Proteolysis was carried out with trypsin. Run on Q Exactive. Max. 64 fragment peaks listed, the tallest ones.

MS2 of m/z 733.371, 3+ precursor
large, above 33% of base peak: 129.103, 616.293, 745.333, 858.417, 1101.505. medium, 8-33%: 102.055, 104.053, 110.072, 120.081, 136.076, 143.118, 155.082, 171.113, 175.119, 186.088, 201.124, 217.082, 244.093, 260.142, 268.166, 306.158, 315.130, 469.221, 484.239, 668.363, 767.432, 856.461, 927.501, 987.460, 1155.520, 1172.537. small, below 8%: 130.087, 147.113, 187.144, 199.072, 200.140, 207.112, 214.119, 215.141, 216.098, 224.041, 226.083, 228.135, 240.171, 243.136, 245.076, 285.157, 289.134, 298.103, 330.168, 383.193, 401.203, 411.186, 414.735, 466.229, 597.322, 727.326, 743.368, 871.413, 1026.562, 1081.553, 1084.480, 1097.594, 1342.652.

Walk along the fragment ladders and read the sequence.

In neutral form, the 3+ precursor at m/z 733.371 has a mass of 2197.091 Da.

y series, read from the C-terminus, starting from water plus a proton (19.018):
y1 175.119: +156.101 = R
y2 306.158: +131.039 = M
y3 469.221: +163.063 = Y
y4 616.293: +147.072 = F
y5 745.333: +129.040 = E
y6 858.417: +113.084 = L/I
y7 987.460: +129.043 = E
y8 1101.505: +114.045 = N
y9 1172.537: +71.032 = A
y11 1342.652: +170.115 = maybe A + V, or G + L/I; order not shown
Last y ion to MH+: 855.45 = a stretch that the mass alone does not identify

b-ion ladder, read starting at the N-terminus, from a single proton (1.007):
b2 260.142: +259.135 = maybe K + M; order not shown
b? 743.368: +483.226 = a stretch that the mass alone does not identify
b? 856.461: +113.093 = L/I
b? 927.501: +71.040 = A
b? 1026.562: +99.061 = V
b? 1097.594: +71.032 = A

These singly charged ions give only part of the sequence: [259.135 Da][483.226 Da]LAVANELEFYMR. Read L as L or I.

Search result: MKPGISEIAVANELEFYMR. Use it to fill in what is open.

- MK: calculated 259.135, observed 259.135
- PGISE: calculated 483.233, observed 483.226
The peptide's calculated mass is 2197.091 Da.

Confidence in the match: 98%
Assigned peaks:
ion	m/z
E immonium	102.055
M immonium	104.053
F immonium	120.081
Y immonium	136.076
int GI-CO	143.118
int PG	155.082
int GI	171.113
y1	175.119
int AN	186.088
int SE-H2O	199.072
int IS	201.124
int EI-CO	215.141
int NE-CO	216.098
int SE	217.082
int NE-H2O	226.083
int EI	243.136
int NE	244.093
b2	260.142
int PGI	268.166
int VAN	285.157
y2-NH3	289.134
y2	306.158
int ANE	315.130
int ISE	330.168
int SEIA	401.203
y3	469.221
int PGISE	484.239
b12-H2O(2+)	597.322
y4	616.293
y5-H2O	727.326
b7	743.368
y5	745.333
b8	856.461
y6	858.417
b9	927.501
y7	987.460
b10	1026.562
y8-NH3	1084.480
b11	1097.594
y8	1101.505
y9-NH3	1155.520
y9	1172.537
y11	1342.652